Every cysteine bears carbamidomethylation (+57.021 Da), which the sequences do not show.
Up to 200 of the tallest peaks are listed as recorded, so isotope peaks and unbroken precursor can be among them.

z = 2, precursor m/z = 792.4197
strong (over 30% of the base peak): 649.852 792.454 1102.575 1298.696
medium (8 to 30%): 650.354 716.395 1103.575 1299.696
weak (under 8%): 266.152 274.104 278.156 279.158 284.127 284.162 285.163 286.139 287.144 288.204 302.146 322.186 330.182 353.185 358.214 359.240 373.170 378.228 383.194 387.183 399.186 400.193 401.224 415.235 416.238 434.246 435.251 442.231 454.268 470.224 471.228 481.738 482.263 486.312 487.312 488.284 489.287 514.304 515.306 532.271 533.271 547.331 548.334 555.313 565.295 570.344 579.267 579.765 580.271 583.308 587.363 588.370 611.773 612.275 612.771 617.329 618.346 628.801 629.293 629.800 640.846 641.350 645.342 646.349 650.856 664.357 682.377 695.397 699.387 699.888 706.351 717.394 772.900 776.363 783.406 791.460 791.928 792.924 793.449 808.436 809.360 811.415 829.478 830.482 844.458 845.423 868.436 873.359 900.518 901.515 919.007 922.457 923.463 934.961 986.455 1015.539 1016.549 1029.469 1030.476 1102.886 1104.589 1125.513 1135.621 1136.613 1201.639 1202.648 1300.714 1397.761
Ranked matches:
1. GEVPVSDAIVEEALR (high, 99%)
Modifications: none
Error: +2.9 ppm
Share of listed intensity explained: 60%
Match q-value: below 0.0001
Order taken from the database: G1-E2, L14-R15
Peak identities: {"266.152": "internal PVS-H2O", "274.104": "internal SDA", "284.162": "internal PVS", "285.163": "internal PVS+i", "286.139": "b3", "287.144": "b3+i", "288.204": "y2", "359.240": "y3", "373.170": "internal VSDA", "383.194": "b4", "399.186": "internal PVSD", "400.193": "internal PVSD+i", "415.235": "y7(2+)", "454.268": "a5", "470.224": "internal PVSDA", "471.228": "internal PVSDA+i", "482.263": "b5", "488.284": "y4", "489.287": "y4+i", "583.308": "internal PVSDAI", "617.329": "y5", "640.846": "y12-H2O(2+)", "641.350": "y12-H2O(2+)+i", "649.852": "y12(2+)", "650.354": "y12(2+)+i", "650.856": "y12(2+)+2i", "699.387": "y13(2+)", "699.888": "y13(2+)+i", "716.395": "y6", "717.394": "y6+i", "783.406": "p-H2O(2+)", "829.478": "y7", "830.482": "y7+i", "868.436": "b9", "900.518": "y8", "901.515": "y8+i", "1015.539": "y9", "1016.549": "y9+i", "1102.575": "y10", "1103.575": "y10+i", "1201.639": "y11", "1202.648": "y11+i", "1298.696": "y12", "1299.696": "y12+i", "1397.761": "y13"}

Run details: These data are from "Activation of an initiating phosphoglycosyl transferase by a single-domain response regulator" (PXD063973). The sample was taken from Myxococcus xanthus DK 1622. Digestion was done with trypsin. Fragmentation: HCD; instrument: Orbitrap Exploris 480.